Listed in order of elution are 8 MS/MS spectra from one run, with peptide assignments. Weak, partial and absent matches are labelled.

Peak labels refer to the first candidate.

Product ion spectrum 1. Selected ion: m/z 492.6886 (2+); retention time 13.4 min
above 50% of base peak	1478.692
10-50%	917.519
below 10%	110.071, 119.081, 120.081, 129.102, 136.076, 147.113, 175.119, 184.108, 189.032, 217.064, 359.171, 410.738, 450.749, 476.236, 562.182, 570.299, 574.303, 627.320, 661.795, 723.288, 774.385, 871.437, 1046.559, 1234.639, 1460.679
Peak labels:
175.119 y1
723.288 y5
Candidates:
#1 TC[Carbamidomethyl]C[Carbamidomethyl]LC[Carbamidomethyl]DR, 0.40

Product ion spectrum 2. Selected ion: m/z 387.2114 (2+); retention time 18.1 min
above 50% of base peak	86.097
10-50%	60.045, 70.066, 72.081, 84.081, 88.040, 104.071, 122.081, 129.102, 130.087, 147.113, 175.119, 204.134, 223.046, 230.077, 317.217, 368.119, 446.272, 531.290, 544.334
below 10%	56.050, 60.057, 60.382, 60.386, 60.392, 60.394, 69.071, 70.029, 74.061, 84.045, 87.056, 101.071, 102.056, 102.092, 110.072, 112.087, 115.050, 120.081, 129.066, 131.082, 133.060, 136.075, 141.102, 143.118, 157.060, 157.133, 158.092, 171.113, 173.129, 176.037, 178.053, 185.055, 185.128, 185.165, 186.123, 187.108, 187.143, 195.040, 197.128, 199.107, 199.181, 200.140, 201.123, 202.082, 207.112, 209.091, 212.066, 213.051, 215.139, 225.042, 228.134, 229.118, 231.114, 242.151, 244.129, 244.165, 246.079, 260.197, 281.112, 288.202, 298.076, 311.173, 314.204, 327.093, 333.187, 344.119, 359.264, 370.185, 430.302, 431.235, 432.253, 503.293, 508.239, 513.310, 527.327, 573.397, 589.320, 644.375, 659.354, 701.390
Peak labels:
84.081 imm(K-NH3)
86.097 imm(L/I)
87.056 imm(N)
88.040 a1
129.102 y1-H2O
130.087 y1-NH3
147.113 y1
186.123 y2-H2O
187.108 y2-NH3
202.082 a2
204.134 y2
212.066 b2-H2O
213.051 b2-NH3
230.077 b2
317.217 y3
327.093 b3-NH3
344.119 b3
430.302 y4
Candidates:
#1 DNNLLGK, 0.65

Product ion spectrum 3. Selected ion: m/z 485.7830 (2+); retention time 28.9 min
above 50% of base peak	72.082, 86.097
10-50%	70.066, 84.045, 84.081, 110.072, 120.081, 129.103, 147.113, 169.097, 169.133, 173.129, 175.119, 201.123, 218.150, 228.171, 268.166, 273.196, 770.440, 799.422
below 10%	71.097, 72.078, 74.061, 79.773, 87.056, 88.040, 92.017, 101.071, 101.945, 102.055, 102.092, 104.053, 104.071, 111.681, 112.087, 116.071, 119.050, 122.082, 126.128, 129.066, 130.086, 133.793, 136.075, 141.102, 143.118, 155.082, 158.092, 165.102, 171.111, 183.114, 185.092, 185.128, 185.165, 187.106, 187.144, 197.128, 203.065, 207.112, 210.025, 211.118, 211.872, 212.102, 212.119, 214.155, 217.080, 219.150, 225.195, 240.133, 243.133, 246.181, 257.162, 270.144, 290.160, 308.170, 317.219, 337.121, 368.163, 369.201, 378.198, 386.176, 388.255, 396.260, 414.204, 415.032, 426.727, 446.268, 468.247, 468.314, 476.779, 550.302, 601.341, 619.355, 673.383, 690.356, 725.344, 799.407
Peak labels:
70.066 imm(P)
72.082 imm(V)
84.045 imm(E-H2O)
84.081 imm(K-NH3)
86.097 imm(L/I)
87.056 imm(N)
102.055 imm(E)
129.103 y1-H2O
130.086 y1-NH3
147.113 y1
173.129 a2
183.114 b2-H2O
201.123 b2
228.171 y2-H2O
246.181 y2
476.779 p-H2O++
673.383 y6
770.440 y7
Candidates:
#1 SIPNLAEVK, 0.60

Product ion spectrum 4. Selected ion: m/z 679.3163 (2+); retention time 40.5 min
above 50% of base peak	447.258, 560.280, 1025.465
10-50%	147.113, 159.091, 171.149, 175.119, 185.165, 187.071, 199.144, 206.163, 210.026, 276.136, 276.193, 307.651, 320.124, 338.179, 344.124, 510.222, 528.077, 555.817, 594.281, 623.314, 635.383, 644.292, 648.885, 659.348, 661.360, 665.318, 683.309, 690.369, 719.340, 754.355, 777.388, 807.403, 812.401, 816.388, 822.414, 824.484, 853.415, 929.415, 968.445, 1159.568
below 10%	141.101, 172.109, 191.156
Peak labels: nothing assigned
Candidates: no reliable match

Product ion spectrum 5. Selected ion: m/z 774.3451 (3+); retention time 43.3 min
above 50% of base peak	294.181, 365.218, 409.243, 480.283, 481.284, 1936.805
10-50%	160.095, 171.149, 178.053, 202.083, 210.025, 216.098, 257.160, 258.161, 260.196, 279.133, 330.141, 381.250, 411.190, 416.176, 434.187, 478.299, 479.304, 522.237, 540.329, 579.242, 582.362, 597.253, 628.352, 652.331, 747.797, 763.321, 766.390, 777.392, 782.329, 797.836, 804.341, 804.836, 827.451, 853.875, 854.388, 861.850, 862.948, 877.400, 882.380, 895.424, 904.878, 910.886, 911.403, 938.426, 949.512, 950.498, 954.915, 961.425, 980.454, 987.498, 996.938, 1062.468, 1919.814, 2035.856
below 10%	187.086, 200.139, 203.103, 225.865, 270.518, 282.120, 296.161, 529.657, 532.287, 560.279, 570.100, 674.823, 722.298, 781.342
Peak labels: nothing assigned
Candidates: no peptide assigned

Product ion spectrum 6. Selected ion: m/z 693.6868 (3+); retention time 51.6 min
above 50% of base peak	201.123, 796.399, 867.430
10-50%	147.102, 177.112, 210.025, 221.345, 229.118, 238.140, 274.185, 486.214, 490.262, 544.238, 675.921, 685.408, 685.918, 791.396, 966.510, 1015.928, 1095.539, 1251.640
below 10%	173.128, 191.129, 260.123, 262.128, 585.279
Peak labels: nothing assigned
Candidates: none found

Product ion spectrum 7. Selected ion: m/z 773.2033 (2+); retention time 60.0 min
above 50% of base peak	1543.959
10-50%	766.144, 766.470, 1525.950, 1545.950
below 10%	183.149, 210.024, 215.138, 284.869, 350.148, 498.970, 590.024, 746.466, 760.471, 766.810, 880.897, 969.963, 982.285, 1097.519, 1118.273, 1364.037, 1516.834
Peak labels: nothing assigned
Candidates: unknown

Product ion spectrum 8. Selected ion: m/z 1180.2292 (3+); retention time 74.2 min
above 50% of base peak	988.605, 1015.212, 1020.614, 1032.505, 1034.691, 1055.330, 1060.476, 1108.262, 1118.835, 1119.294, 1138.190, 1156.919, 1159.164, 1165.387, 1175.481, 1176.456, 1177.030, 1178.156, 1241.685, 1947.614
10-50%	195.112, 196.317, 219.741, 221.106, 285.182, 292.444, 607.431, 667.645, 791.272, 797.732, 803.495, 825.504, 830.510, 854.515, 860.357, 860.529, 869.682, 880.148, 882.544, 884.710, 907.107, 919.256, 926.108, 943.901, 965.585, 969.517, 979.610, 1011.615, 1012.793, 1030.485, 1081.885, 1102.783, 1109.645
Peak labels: nothing assigned
Candidates: not identified

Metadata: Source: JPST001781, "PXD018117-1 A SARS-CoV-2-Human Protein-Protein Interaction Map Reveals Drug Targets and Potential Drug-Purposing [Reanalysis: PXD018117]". Tagged SARS-CoV-2 proteins expressed in human cells, affinity purified with interacting host proteins, digested and analysed by LC-MS/MS on a Q Exactive Plus; results processed with MaxQuant. Proteins were proteolysed with trypsin. MS instrument: Q Exactive Plus.